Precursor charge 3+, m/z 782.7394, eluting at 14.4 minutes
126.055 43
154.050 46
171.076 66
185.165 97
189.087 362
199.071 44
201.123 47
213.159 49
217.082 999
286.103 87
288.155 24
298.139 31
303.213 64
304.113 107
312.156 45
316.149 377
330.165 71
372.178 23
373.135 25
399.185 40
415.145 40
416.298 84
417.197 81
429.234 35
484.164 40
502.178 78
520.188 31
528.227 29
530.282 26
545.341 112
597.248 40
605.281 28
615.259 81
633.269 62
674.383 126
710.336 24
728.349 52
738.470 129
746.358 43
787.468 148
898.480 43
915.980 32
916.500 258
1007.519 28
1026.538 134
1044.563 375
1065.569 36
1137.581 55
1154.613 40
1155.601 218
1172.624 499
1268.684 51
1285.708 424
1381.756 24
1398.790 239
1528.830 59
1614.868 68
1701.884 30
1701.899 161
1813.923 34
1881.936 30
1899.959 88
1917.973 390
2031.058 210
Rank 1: SEVLSESSELLQQELEELRK
Reliability: secure, 99%
Close rivals: none close
Modified residues: none; Molecular formula: C99H168N26O39; Theoretical neutral mass: 2345.1962 Da; Precursor mass error: +0.1 ppm; Cleavages seen: 16 of 19; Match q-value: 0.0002; Observed mass: 2345.196 Da
Peak annotations: [(185.165, "int. VL-CO"), (189.087, "a2"), (199.071, "b2-H2O"), (201.123, "int. LS"), (213.159, "int. VL"), (217.082, "b2"), (286.103, "int. SES-H2O"), (288.155, "a3"), (298.139, "b3-H2O"), (303.213, "y2"), (304.113, "int. SES"), (312.156, "int. LSE-H2O"), (316.149, "b3"), (330.165, "int. LSE"), (372.178, "int. ELE"), (416.298, "y3"), (417.197, "int. LSES"), (429.234, "b4"), (545.341, "y4"), (674.383, "y5"), (787.468, "y6"), (915.980, "y15++"), (916.500, "y7"), (1007.519, "y17-NH3++"), (1044.563, "y8"), (1065.569, "y18++"), (1154.613, "y9-H2O"), (1155.601, "y9-NH3"), (1172.624, "y9"), (1268.684, "y10-NH3"), (1285.708, "y10"), (1381.756, "y11-NH3"), (1398.790, "y11"), (1614.868, "y13"), (1701.899, "y14"), (1813.923, "y15-NH3"), (1899.959, "y16-H2O"), (1917.973, "y16"), (2031.058, "y17")]

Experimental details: Cell line proteomes, likely fractionated for deep coverage and in part stable isotope labelled; LC-MS/MS on Orbitrap Fusion Lumos; reprocessed with MaxQuant. Peptides were produced with trypsin as the protease. Instrument for these spectra: Orbitrap Fusion Lumos.